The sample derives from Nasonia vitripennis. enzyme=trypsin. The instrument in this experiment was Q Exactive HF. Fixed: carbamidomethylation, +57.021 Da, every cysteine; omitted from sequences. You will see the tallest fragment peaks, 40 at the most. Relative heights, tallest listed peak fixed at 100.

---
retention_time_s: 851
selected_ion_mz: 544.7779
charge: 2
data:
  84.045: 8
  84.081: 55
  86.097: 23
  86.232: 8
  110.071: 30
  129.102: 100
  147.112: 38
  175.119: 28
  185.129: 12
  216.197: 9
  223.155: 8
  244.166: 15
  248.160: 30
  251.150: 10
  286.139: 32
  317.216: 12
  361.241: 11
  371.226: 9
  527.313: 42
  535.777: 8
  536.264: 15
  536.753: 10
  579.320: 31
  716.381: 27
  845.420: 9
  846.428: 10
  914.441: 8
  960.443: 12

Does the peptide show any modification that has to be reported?
Nope.

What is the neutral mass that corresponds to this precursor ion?
By the relation M = (m/z − 1.00728) × 2, M is 1087.541 Da.

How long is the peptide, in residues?
It has 9 residues.

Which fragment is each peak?
175.119 [y1]; 579.320 [y5]; 716.381 [y6]; 845.420 [y7]; 960.443 [y8]; 914.441 [b8]; 535.777 [prec-H2O 2+]; 536.264 [prec-NH3 2+]; 84.045 [immonium E-H2O]; 84.081 [immonium K-NH3]; 86.097 [immonium L/I]; 110.071 [immonium H]

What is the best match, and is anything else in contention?
KDEHGFISR
Est. probability: 0.99

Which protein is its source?
SHSP domain-containing protein (100114572, A0A7M7QS06), residues 104 to 112.

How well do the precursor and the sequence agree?
Calculated m/z: 544.7778; error: +0.2 ppm.

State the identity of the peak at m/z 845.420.
The m/z 845.420 peak is y7, meaning the last 7 residues (EHGFISR), charge 1+.